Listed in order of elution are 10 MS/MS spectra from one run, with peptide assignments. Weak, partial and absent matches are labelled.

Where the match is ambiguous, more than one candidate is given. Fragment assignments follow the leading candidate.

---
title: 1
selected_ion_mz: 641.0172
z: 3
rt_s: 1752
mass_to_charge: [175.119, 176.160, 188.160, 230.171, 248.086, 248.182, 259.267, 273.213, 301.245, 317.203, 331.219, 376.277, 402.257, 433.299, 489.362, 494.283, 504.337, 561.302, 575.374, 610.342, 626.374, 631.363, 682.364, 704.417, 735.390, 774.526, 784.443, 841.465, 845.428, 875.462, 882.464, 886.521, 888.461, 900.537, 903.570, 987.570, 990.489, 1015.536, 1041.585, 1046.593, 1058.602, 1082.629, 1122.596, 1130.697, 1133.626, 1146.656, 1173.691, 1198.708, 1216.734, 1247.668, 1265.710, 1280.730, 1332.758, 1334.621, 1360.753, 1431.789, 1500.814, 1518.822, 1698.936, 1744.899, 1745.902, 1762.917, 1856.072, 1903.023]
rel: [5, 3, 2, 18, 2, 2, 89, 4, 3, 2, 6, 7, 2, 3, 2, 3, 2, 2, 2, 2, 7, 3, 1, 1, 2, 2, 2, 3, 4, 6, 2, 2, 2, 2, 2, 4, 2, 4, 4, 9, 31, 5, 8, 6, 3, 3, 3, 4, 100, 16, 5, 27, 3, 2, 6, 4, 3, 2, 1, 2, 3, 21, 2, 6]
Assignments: 175.119 = y1 | 561.302 = y5 | 875.462 = y8 | 990.489 = y9 | 1334.621 = y12 | 1046.593 = b5 | 1133.626 = b6 | 1247.668 = b7 | 1360.753 = b8 | 1431.789 = b9 | 1518.822 = b10 | 1500.814 = b10-H2O | 774.526 = a3 | 1332.758 = a8 | 230.171 = whole tag
Peptide: [+229.1629]-K[+229.1629]SQEDSNLASVER, 0.90
Monoisotopic mass: 1920.0318 Da | Cleavages seen: 9 of 12 | Protein's organism: Bacillus subtilis | Precursor neutral mass: 1920.030 Da

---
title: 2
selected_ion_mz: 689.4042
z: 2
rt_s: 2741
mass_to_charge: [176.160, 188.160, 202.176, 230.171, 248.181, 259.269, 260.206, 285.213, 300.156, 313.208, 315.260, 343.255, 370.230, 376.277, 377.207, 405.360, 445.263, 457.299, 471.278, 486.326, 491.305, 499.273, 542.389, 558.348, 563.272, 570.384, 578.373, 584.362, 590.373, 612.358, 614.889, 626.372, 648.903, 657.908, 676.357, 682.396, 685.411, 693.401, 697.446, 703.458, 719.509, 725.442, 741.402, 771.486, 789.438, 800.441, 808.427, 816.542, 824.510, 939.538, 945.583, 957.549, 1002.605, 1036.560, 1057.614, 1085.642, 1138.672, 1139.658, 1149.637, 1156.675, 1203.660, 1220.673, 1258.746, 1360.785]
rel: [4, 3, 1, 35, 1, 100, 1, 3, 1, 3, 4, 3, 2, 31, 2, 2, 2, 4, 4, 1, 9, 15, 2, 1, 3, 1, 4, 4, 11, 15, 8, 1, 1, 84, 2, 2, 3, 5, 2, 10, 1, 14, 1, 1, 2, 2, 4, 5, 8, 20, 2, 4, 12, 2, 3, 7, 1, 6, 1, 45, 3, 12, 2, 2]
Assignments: 376.277 = y1 | 578.373 = y3 | 693.401 = y4 | 808.427 = y5 | 343.255 = b1 | 457.299 = b2 | 570.384 = b3 | 685.411 = b4 | 800.441 = b5 | 315.260 = a1 | 542.389 = a3 | 230.171 = whole tag
Peptide: [+229.1629]-ININ[+0.9840]DTTK[+229.1629], 0.80
Precursor neutral mass: 1376.794 Da

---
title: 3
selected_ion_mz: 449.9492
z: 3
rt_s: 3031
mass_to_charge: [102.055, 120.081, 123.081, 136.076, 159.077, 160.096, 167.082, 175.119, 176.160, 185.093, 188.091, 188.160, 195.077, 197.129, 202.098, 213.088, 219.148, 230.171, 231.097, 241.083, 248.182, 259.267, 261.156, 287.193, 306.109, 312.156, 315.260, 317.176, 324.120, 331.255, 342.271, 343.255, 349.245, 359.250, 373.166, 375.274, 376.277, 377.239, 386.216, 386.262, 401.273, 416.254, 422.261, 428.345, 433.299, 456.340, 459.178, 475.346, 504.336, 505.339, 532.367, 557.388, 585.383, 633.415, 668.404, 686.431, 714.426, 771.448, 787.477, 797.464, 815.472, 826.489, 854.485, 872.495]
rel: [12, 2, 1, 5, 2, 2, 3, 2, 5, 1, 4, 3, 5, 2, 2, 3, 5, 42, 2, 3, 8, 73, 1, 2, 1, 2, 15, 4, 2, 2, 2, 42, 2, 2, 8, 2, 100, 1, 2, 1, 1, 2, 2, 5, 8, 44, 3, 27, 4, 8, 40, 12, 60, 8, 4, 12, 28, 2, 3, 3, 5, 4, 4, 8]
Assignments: 376.277 = y1 | 475.346 = y2 | 532.367 = y3 | 633.415 = y4 | 343.255 = b1 | 456.340 = b2 | 585.383 = b3 | 714.426 = b4 | 815.472 = b5 | 872.495 = b6 | 359.250 = y1-NH3 | 797.464 = b5-H2O | 854.485 = b6-H2O | 315.260 = a1 | 428.345 = a2 | 557.388 = a3 | 686.431 = a4 | 787.477 = a5 | 159.077 = int. TG | 213.088 = int. ET-H2O | 231.097 = int. ET | 102.055 = immonium E | 230.171 = whole tag
Peptide: [+229.1629]-IIEETGVK[+229.1629] selected as M+1, 0.99
Monoisotopic mass: 1345.8223 Da | Cleavages seen: 7 of 7 | Protein's organism: Bacillus subtilis | Precursor neutral mass: 1346.826 Da (M+1 peak)

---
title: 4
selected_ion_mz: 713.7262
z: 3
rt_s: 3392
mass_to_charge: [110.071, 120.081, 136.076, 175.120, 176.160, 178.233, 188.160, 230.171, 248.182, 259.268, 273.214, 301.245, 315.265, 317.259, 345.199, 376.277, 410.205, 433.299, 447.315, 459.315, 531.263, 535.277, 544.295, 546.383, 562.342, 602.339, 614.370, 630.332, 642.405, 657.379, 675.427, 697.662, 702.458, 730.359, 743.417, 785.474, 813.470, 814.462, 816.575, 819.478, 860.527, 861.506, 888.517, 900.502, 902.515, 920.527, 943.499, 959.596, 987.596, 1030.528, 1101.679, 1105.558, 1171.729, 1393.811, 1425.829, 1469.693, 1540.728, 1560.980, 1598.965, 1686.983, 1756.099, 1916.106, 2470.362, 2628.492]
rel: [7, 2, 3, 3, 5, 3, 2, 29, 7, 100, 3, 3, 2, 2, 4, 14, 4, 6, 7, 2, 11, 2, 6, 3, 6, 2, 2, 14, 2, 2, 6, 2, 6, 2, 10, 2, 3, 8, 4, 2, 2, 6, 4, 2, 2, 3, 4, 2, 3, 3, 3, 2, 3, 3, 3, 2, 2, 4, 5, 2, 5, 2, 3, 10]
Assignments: 376.277 = y1 | 447.315 = y2 | 546.383 = y3 | 819.478 = y6 | 920.527 = y7 | 544.295 = b3 | 657.379 = b4 | 813.470 = b6 | 900.502 = b7 | 902.515 = y7-H2O | 785.474 = a6 | 230.171 = whole tag
Peptide: [+229.1629]-QADIGVSM[+15.9949]GITGTDVAK[+229.1629] selected as M+2, 0.90
Monoisotopic mass: 2136.1502 Da | Cleavages seen: 9 of 16 | Protein's organism: Bacillus subtilis | Precursor neutral mass: 2138.157 Da (M+2 peak)

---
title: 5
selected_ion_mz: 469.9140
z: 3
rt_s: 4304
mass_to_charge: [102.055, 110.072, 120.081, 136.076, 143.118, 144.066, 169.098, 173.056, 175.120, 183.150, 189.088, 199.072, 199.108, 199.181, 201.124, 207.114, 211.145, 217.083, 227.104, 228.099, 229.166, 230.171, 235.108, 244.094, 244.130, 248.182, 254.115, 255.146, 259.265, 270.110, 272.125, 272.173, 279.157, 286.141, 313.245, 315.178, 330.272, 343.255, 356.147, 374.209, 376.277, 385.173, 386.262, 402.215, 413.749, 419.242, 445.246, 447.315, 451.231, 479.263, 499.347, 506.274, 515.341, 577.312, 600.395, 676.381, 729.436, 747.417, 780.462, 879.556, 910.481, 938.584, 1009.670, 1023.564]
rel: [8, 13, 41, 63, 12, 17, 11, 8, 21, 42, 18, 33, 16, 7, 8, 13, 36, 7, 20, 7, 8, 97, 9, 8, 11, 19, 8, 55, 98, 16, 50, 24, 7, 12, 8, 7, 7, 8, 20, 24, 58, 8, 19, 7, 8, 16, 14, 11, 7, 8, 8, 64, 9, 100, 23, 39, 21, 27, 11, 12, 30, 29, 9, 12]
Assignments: 175.120 = y1 | 272.173 = y2 | 419.242 = y3 | 506.274 = y4 | 577.312 = y5 | 676.381 = y6 | 747.417 = y7 | 374.209 = y7(2+) | 910.481 = y8 | 1023.564 = y9 | 217.083 = b2 | 385.173 = b4 | 255.146 = y2-NH3 | 402.215 = y3-NH3 | 199.072 = b2-H2O | 270.110 = b3-H2O | 189.088 = a2 | 169.098 = int. AP | 183.150 = int. PL-CO | 207.114 = int. YA-CO | 211.145 = int. PL | 235.108 = int. YA | 445.246 = int. APLY | 120.081 = immonium F | 136.076 = immonium Y
Peptide: DTAPLYAVASFPR, 0.99
Monoisotopic mass: 1406.7194 Da | Cleavages seen: 10 of 12 | Protein's organism: Bacillus subtilis | Precursor neutral mass: 1406.720 Da

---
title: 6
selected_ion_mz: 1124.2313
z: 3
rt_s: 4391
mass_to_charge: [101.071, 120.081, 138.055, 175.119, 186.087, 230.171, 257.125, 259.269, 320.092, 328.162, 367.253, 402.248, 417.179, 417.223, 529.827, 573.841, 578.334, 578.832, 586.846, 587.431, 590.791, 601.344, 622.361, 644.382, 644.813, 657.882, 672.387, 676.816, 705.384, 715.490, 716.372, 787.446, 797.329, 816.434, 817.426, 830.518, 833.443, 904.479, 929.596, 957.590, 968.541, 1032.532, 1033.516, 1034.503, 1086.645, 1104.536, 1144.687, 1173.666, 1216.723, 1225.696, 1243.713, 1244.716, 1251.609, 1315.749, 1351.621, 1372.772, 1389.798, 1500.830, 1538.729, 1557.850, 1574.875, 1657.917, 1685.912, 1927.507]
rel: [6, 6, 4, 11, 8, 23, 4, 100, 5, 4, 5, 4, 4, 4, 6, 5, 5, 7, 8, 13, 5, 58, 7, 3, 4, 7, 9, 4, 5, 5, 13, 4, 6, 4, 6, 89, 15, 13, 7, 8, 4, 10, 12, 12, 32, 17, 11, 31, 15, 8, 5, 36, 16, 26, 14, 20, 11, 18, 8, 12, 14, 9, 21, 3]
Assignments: 175.119 = y1 | 402.248 = y3 | 601.344 = y5 | 716.372 = y6 | 817.426 = y7 | 1033.516 = y9 | 1104.536 = y10 | 1251.609 = y11 | 1538.729 = y14 | 587.431 = b1 | 715.490 = b2 | 830.518 = b3 | 1086.645 = b5 | 1173.666 = b6 | 1244.716 = b7 | 1315.749 = b8 | 1372.772 = b9 | 1500.830 = b10 | 1557.850 = b11 | 1685.912 = b12 | 578.334 = b6-H2O(2+) | 578.832 = b6-NH3(2+) | 1657.917 = a12 | 186.087 = int. GQ | 257.125 = int. QQ | 328.162 = int. AQQ | 101.071 = immonium Q | 120.081 = immonium F | 230.171 = whole tag
Peptide: [+229.1629]-K[+229.1629]QN[+0.9840]QQSAAGQGQFGTEFASETN[+0.9840]AQQVR, 0.50; or [+229.1629]-K[+229.1629]QNQQSAAGQ[+0.9840]GQFGTEFASETN[+0.9840]AQQVR, 0.25; or [+229.1629]-K[+229.1629]QNQQ[+0.9840]SAAGQGQFGTEFASETN[+0.9840]AQQVR, 0.10
These differ only in where the modification sits.
Protein's organism: Bacillus subtilis | Precursor neutral mass: 3369.672 Da

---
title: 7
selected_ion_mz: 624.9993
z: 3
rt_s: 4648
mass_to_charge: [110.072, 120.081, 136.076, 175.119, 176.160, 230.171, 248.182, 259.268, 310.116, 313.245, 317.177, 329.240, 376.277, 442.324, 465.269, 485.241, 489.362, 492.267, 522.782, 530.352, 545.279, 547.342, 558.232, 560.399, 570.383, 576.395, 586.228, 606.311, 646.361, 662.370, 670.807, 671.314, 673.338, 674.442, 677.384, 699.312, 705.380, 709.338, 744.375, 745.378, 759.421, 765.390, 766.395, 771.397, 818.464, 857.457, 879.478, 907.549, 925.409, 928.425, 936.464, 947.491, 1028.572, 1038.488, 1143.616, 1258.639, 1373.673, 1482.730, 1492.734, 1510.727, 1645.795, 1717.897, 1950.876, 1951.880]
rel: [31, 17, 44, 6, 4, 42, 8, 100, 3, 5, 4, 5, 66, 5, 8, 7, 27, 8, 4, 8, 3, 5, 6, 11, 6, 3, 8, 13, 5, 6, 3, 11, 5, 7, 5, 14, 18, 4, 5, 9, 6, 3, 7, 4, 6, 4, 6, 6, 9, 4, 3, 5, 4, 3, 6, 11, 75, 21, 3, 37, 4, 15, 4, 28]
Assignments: 175.119 = y1 | 765.390 = y6 | 545.279 = b3 | 673.338 = b4 | 744.375 = b5 | 857.457 = b6 | 110.072 = immonium H | 120.081 = immonium F | 230.171 = whole tag | 745.378 = b5 isotope | 766.395 = y6 isotope
Peptide: [+229.1629]-ADEQAIHIFSENLR selected as M+1, 0.40; or [+229.1629]-DIFGPMFESMLK[+229.1629], 0.05
The fragments do not clearly separate these candidates.
Precursor neutral mass: 1871.976 Da (M+1 peak)

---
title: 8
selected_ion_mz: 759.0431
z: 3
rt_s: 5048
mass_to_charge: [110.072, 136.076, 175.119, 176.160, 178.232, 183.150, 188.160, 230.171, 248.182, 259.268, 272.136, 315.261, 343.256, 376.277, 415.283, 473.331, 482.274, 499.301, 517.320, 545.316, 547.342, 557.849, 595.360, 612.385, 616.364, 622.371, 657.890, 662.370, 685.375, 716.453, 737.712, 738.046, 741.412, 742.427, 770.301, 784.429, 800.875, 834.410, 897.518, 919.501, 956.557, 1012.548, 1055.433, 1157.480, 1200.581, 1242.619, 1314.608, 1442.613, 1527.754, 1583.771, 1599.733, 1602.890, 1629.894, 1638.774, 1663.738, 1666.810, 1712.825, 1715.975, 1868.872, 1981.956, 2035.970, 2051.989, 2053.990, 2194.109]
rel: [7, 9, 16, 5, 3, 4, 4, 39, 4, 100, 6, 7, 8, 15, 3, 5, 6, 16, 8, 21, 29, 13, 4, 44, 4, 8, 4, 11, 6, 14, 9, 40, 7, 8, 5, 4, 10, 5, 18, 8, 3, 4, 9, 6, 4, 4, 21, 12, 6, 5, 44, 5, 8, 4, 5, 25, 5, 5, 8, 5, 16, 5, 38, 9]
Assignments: 175.119 = y1 | 499.301 = y4 | 612.385 = y5 | 784.429 = y7 | 897.518 = y8 | 1012.548 = y9 | 1583.771 = y14 | 343.256 = b1 | 545.316 = b3 | 1663.738 = b13 | 272.136 = y2-NH3 | 482.274 = y4-NH3 | 595.360 = y5-NH3 | 1666.810 = y15-CH4SO | 1868.872 = y17-CH4SO | 685.375 = b5-CH4SO | 1314.608 = b10-CH4SO | 1599.733 = b13-CH4SO | 1712.825 = b14-CH4SO | 315.261 = a1 | 517.320 = a3 | 737.712 = prec-CH4SO(3+) | 136.076 = immonium Y | 230.171 = whole tag
Peptide: [+229.1629]-LSDM[+15.9949]GYTVEDLGDIPINR plus a sodium ion in place of a proton (+21.982 Da), site not determined, 0.90
Protein's organism: Bacillus subtilis | Precursor neutral mass: 2274.107 Da

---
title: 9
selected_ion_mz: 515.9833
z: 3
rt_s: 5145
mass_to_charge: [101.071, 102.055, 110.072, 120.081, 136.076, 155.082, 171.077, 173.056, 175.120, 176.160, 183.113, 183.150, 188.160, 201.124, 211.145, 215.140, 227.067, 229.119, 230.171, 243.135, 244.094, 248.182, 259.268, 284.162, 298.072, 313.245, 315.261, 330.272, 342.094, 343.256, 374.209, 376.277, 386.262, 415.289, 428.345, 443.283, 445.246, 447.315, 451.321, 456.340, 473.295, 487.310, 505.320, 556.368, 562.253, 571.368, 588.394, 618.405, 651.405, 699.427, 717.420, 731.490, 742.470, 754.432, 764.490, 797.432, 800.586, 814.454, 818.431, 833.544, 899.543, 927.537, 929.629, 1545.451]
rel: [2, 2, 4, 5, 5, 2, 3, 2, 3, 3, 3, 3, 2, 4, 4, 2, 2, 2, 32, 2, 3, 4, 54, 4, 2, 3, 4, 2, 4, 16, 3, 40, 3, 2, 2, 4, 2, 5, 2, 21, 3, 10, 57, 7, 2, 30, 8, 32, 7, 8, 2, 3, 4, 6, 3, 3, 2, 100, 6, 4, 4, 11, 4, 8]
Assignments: 376.277 = y1 | 505.320 = y2 | 618.405 = y3 | 731.490 = y4 | 343.256 = b1 | 456.340 = b2 | 571.368 = b3 | 699.427 = b4 | 814.454 = b5 | 927.537 = b6 | 487.310 = y2-H2O | 797.432 = b5-NH3 | 315.261 = a1 | 428.345 = a2 | 899.543 = a6 | 201.124 = int. ID-CO | 215.140 = int. LE-CO | 229.119 = int. ID | 243.135 = int. LE | 244.094 = int. DQ | 101.071 = immonium Q | 102.055 = immonium E | 230.171 = whole tag
Peptide: [+229.1629]-LIDQDLLEK[+229.1629] selected as M+1, 0.99
Monoisotopic mass: 1543.9227 Da | Cleavages seen: 8 of 8 | Protein's organism: Bacillus subtilis | Precursor neutral mass: 1544.928 Da (M+1 peak)

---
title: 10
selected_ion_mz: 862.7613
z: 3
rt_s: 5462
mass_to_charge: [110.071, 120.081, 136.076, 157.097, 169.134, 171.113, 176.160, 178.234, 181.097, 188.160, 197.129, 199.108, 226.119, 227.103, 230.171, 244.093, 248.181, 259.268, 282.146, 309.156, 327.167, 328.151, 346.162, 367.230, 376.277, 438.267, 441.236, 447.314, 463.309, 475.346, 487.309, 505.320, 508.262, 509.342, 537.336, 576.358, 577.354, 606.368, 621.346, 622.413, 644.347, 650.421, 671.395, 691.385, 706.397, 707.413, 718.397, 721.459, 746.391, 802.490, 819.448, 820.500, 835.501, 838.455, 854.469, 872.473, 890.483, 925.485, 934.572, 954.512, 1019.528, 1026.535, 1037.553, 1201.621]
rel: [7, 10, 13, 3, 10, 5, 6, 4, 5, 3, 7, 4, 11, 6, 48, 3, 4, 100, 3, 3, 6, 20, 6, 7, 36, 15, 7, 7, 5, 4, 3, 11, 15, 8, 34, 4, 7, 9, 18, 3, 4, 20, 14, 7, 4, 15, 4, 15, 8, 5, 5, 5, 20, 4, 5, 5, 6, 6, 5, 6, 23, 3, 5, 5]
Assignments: 376.277 = y1 | 447.314 = y2 | 576.358 = y3 | 691.385 = y4 | 838.455 = y5 | 925.485 = y6 | 1026.535 = y7 | 508.262 = b2 | 621.346 = b3 | 718.397 = b4 | 819.448 = b5 | 890.483 = b6 | 1019.528 = b7 | 872.473 = b6-H2O | 120.081 = immonium F | 136.076 = immonium Y | 230.171 = whole tag
Peptide: [+229.1629]-YDIPTAEYETFTSFDEAK[+229.1629] selected as M+1, 0.99
Monoisotopic mass: 2584.2627 Da | Cleavages seen: 13 of 17 | Protein's organism: Bacillus subtilis | Precursor neutral mass: 2585.262 Da (M+1 peak)

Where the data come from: The biological material was derived from Bacillus subtilis PY79. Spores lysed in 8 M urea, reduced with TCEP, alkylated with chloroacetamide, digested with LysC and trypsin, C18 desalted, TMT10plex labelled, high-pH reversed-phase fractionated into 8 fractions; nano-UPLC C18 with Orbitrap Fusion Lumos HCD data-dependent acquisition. Recorded for this sample: strain: PY79; material: mature spores; extract: high pH reversed-phase peptide fraction; fraction: 3. The enzyme used for digestion was trypsin.